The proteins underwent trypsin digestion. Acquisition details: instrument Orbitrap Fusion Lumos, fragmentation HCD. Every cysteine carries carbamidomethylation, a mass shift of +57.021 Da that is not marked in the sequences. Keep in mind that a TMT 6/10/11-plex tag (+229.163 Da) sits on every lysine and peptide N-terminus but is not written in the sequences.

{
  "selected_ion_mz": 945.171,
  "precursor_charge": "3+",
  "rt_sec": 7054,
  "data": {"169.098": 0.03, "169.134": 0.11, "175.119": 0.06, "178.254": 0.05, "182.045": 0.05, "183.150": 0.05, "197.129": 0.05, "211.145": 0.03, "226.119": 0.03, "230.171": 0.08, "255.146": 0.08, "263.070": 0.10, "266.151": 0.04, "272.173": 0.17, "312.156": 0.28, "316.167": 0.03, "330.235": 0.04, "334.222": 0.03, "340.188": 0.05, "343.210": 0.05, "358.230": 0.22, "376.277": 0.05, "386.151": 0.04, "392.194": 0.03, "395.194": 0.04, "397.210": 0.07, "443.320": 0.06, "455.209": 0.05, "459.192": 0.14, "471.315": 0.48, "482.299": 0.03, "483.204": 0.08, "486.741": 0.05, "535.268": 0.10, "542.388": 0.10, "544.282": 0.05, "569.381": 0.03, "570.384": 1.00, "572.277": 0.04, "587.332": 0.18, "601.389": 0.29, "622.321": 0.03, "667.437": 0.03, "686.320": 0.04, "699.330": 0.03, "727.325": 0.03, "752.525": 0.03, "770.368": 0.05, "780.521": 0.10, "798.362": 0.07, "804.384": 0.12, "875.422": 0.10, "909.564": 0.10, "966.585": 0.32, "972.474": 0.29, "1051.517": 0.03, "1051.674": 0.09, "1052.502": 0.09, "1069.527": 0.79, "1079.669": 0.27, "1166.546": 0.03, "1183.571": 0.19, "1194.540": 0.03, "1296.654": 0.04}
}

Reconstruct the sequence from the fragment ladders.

The precursor has m/z 945.171 and charge 3+, which gives a neutral mass of 2832.491 Da.

The y series is read from the C-terminus and starts from water plus a proton (19.018):
y1 175.119: +156.101 = R
y2 272.173: +97.054 = P
y3 343.210: +71.037 = A
y5 587.332: +244.122 = maybe F + P, or L/I + M; order not shown
y7 804.384: +217.052 = maybe C(+57.02) + G; order not shown
y8 875.422: +71.038 = A
y9 972.474: +97.052 = P
y10 1069.527: +97.053 = P
y11 1183.571: +114.044 = N
y12 1296.654: +113.083 = L/I
Gap between the last y ion and the whole peptide (MH+): 1536.84 = residues left unassigned

b series, N-terminal end first, starting from the mass of a proton (1.007):
b1 358.230: +357.223 = Q with the terminal +229.16
b2 471.315: +113.085 = L/I
b3 570.384: +99.069 = V
b4 667.437: +97.053 = P
b5 780.521: +113.084 = L/I
b6 909.564: +129.043 = E
b7 966.585: +57.021 = G
b8 1079.669: +113.084 = L/I

Between the cleavages of b 1079.669 and y 1296.654, by the precursor mass: 458.18 = residues left unassigned

So far the sequence reads QLVPLEGL<gap 458.18>LNPPA<gap 217.052><gap 244.122>APR, with masses in place of the unread parts. L is written for L/I.

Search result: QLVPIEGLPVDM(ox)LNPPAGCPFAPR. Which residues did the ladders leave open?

PVDM(ox) accounts for the 458.18 gap (calc. 458.184).
GC(cam) accounts for the 217.052 gap (calc. 217.052).
PF accounts for the 244.122 gap (calc. 244.121).
Its calculated mass is 2832.487 Da, and the precursor gives 2832.491.

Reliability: 0.99
Fragment assignments: 175.119: y1, 272.173: y2, 343.210: y3, 587.332: y5, 804.384: y7, 875.422: y8, 972.474: y9, 486.741: y9++, 1069.527: y10, 535.268: y10++, 1183.571: y11, 1296.654: y12, 358.230: b1, 471.315: b2, 570.384: b3, 667.437: b4, 780.521: b5, 909.564: b6, 966.585: b7, 1079.669: b8, 255.146: y2-NH3, 1052.502: y10-NH3, 1166.546: y11-NH3, 330.235: a1, 443.320: a2, 542.388: a3, 752.525: a5, 1051.674: a8, 169.098: int. PA, 169.134: int. VP-CO, 183.150: int. PI-CO, 197.129: int. VP, 211.145: int. PI, 226.119: int. PAG, 263.070: int. DM(ox), 266.151: int. PPA, 312.156: int. PVD, 316.167: int. PFA, 340.188: int. PIE, 386.151: int. PAGC, 397.210: int. PIEG, 459.192: int. PVDM(ox), 483.204: int. PPAGC, 572.277: int. PVDM(ox)L, 686.320: int. PVDM(ox)LN, 230.171: intact tag